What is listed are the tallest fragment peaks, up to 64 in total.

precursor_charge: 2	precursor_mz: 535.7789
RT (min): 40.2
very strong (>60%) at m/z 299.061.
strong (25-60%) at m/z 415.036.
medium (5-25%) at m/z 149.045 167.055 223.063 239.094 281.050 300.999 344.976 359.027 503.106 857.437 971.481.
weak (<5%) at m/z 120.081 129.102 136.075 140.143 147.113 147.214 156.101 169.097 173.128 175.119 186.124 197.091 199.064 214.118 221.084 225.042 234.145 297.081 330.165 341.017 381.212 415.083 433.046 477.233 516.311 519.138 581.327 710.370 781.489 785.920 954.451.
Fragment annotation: y6 = 857.437 | y7 = 971.481 | b2 = 214.118 | y4 = 581.327 | y5 = 710.370 | imm(F) = 120.081 | y1-H2O = 129.102 | y7-NH3 = 954.451 | y3 = 381.212 | b2-NH3 = 197.091 | y1 = 147.113 | y2 = 234.145 | a2 = 186.124
Peptide call: VNFEK[+72.0211]FSK (confidence 0.90)
Mods: lactylation on K5 | Monoisotopic mass: 1069.5444 Da | Error: -1.1 ppm | Backbone bonds with an ion: 7 of 7 | Protein: acetyl-CoA C-acetyltransferase (LOC113211280, A0A6J1SVT5) | Observed mass: 1069.543 Da | Residues the ladder does not order: none

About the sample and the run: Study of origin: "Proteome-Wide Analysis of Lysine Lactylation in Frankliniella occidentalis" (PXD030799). Sample organism: Frankliniella sp. BIOUG14947-G11. Experimental condition: material: whole insect; extract: anti-lactyllysine immunoaffinity enrichment. Proteolytic enzyme: trypsin. Mass spectrometer Q Exactive HF, fragmentation HCD.